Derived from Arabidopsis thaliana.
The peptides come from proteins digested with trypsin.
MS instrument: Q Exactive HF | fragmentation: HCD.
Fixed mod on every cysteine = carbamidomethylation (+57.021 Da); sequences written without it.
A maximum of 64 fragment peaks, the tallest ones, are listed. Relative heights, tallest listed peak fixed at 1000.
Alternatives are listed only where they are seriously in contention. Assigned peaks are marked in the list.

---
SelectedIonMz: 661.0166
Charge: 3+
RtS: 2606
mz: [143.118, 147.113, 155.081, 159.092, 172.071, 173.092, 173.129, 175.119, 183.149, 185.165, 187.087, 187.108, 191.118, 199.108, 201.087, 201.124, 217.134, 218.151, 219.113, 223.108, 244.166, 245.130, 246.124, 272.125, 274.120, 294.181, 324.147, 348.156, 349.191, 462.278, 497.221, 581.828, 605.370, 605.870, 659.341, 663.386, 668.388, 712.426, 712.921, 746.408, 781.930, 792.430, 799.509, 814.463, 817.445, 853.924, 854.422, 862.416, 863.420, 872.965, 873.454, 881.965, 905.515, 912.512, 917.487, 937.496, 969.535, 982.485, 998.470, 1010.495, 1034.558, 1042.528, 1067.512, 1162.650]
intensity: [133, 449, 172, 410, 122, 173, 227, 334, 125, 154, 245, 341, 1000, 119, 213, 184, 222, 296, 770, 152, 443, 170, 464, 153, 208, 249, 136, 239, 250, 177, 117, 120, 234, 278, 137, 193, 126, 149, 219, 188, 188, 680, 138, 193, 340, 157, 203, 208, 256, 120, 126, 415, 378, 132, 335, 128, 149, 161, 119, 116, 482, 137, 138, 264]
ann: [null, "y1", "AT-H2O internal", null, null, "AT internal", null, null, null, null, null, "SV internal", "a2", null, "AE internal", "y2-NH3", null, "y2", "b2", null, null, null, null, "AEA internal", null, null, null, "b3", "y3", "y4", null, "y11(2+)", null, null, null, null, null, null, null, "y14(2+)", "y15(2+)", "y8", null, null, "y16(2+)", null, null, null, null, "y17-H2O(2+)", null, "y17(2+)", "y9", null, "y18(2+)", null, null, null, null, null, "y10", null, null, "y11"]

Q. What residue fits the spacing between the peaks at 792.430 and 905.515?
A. Difference 113.085, in line with leucine or isoleucine (L/I) (residue mass 113.084).

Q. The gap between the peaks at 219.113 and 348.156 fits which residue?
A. The interval measures 129.043 and matches glutamate (E), residue mass 129.043.

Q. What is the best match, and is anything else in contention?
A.
1) FAEAATDLKEIGSSVLMAK 0.99

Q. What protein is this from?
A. Protein disulfide isomerase-like 1-6 (PDIL1-6, Q66GQ3), residues 114 to 132 (other genes whose proteins hold it: 1).